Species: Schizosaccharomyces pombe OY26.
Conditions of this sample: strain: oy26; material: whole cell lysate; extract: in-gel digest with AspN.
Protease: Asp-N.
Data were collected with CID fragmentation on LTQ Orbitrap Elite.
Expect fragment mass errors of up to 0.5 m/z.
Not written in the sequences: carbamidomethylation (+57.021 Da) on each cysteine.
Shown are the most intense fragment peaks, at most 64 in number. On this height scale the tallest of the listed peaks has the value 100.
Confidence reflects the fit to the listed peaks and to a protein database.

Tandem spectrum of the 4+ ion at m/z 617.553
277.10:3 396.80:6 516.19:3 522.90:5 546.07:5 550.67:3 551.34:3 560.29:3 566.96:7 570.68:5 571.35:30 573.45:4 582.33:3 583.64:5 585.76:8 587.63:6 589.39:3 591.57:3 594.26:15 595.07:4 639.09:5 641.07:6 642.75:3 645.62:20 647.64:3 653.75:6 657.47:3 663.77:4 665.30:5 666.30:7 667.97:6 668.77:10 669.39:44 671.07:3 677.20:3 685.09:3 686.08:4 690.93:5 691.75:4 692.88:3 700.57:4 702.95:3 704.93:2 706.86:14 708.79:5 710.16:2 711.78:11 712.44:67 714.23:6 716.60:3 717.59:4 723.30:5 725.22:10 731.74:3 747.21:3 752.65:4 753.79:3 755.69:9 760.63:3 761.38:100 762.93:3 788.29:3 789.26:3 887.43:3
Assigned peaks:
594.26,y9^2
725.22,y11^2 +NF
645.62,y15^3
669.39,y16^3 +A
712.44,y17^3 +E
761.38,b7
Match: DAFEAAREENFPWMNIKRSR, fairly high
PTMs: none | Elemental formula: C108H163N33O32S | Explained intensity: 47% | Bond coverage: 6 of 19 | Observed mass: 2466.183 Da | Order taken from the database: D1-F3, A6-R7, N10-F11, P12-R20